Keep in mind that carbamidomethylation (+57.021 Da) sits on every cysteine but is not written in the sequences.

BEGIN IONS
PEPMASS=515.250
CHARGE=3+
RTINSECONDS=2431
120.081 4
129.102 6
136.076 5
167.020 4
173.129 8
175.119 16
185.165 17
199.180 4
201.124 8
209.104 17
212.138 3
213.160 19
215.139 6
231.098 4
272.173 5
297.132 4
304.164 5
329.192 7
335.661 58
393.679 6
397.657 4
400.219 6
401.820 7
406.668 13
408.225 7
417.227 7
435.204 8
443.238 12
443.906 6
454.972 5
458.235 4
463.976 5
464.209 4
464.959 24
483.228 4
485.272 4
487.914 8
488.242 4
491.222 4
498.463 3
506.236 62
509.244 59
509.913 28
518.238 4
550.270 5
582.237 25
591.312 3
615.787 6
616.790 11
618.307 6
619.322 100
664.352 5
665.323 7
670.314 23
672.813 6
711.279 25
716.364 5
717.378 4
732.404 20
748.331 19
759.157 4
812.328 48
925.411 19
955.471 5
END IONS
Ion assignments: [(175.119, "y1"), (304.164, "y2"), (582.237, "y4"), (711.279, "y5"), (812.328, "y6"), (406.668, "y6++"), (925.411, "y7"), (209.104, "b2"), (435.204, "b4"), (506.236, "b5"), (619.322, "b6"), (732.404, "b7"), (417.227, "b8++"), (518.238, "y4-CH4SO"), (748.331, "y6-CH4SO"), (397.657, "y6-H2O++"), (408.225, "b8-H2O++"), (509.244, "p-H2O+++"), (215.139, "internal LT"), (231.098, "internal TE")]
Top candidate: HAPEALLTEM(ox)MER - 70% or HAPEALLTEMM(ox)ER - 20%
These differ only in where the modification sits.
Organism: Homo sapiens

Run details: The sample originates from Homo sapiens. The experiment used HCD for fragmentation.